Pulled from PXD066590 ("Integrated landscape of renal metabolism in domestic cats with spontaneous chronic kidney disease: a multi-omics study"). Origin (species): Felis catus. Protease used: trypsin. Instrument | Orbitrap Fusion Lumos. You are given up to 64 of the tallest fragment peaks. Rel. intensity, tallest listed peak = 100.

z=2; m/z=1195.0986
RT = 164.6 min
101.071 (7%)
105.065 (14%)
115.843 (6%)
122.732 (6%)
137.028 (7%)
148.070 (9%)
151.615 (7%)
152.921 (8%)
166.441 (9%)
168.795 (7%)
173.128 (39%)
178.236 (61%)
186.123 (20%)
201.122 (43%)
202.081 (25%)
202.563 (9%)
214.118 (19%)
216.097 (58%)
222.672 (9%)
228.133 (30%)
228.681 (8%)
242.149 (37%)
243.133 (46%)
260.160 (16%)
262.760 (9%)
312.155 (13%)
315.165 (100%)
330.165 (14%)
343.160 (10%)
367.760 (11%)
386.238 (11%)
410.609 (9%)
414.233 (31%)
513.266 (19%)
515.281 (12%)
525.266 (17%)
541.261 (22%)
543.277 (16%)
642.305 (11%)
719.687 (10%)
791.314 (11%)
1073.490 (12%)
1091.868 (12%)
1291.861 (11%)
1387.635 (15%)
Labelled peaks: 260.160 [y2] | 201.122 [b2] | 315.165 [b3] | 414.233 [b4] | 543.277 [b5] | 242.149 [y2-H2O] | 243.133 [y2-NH3] | 330.165 [y3-NH3] | 525.266 [b5-H2O] | 173.128 [a2] | 386.238 [a4] | 515.281 [a5] | 216.097 [int(GTG)] | 343.160 [int(NVE)] | 541.261 [int(PDGTGL)] | 101.071 [immonium Q]
Top candidate: SLNVEPDGTGLTC[Carbamidomethyl]SLASNIISQL
ID confidence: 0.60